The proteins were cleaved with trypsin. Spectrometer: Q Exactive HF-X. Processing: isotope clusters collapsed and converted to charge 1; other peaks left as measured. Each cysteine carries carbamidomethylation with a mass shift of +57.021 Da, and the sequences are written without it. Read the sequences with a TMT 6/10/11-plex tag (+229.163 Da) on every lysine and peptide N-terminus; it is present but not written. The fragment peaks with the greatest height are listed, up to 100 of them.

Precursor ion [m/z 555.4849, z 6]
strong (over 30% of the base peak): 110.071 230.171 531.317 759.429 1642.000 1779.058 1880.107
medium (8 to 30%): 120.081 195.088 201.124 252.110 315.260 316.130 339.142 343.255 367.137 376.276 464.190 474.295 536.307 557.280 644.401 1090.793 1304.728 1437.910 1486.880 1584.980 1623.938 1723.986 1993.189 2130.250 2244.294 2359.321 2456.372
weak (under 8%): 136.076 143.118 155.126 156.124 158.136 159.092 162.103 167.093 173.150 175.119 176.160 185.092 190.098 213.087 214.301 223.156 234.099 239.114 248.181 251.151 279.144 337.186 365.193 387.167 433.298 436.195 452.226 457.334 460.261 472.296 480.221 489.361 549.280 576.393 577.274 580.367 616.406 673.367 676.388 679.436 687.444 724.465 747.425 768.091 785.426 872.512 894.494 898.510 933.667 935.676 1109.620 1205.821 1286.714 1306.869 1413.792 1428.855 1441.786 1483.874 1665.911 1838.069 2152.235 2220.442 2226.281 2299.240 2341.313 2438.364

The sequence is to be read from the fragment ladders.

Neutral mass 3326.866 Da (precursor m/z 555.4849, 6+).

For the y series, read from the C-terminus and start from water plus a proton (19.018):
y1 376.276: +357.258 = K(+229.16)
y3 1090.793: +714.517 = maybe K(+229.16) + K(+229.16)
y4 1205.821: +115.028 = D
y5 1306.869: +101.048 = T
y6 1437.910: +131.041 = M
y7 1584.980: +147.070 = F
y8 1642.000: +57.020 = G
y9 1779.058: +137.058 = H
y10 1880.107: +101.049 = T
y11 1993.189: +113.082 = L/I
y12 2130.250: +137.061 = H
y? 2244.294: +114.044 = maybe N, or G + G
y? 2359.321: +115.027 = D
y? 2456.372: +97.051 = P
From the last y ion to the whole peptide (MH+): 871.50 = an unassigned stretch

Here is the b series, read from the N-terminus and starting from a proton (1.007):
b1 343.255: +342.248 = L/I with the terminal +229.16
b2 474.295: +131.040 = M
b3 531.317: +57.022 = G
b4 644.401: +113.084 = L/I
b5 759.429: +115.028 = D
b6 872.512: +113.083 = L/I

These singly charged ions give only part of the sequence: LMGLDLPD<gap 114.044>HLTHGFMTD<gap 714.517>K. L stands for leucine or isoleucine, which have the same mass.

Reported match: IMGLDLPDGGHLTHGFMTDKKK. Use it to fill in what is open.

- GG: calculated 114.043, observed 114.044
- K(tmt)K(tmt): calculated 714.516, observed 714.517
The whole peptide comes to 3326.865 Da, against 3326.866 measured.

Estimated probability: 99%
Peak annotations: imm(H) 110.071, imm(F) 120.081, internal GH-CO 167.093, internal PD-CO 185.092, internal GH 195.088, internal PD 213.087, internal HL-CO 223.156, intact tag 230.171, internal TH 239.114, internal HL 251.151, internal GGH 252.110, a1 315.260, b1 343.255, internal GGHL 365.193, internal DGGH 367.137, y1 376.276, internal PDGGH 464.190, b2 474.295, b3 531.317, internal PDGGHL 577.274, a4 616.406, b4 644.401, b5 759.429, b6 872.512, y3 1090.793, y4 1205.821, y5 1306.869, y6 1437.910, y7 1584.980, y8 1642.000, y9 1779.058, y10 1880.107, y11 1993.189, y12 2130.250, y14-H2O 2226.281, y14 2244.294, y15-H2O 2341.313, y15 2359.321, y16-H2O 2438.364, y16 2456.372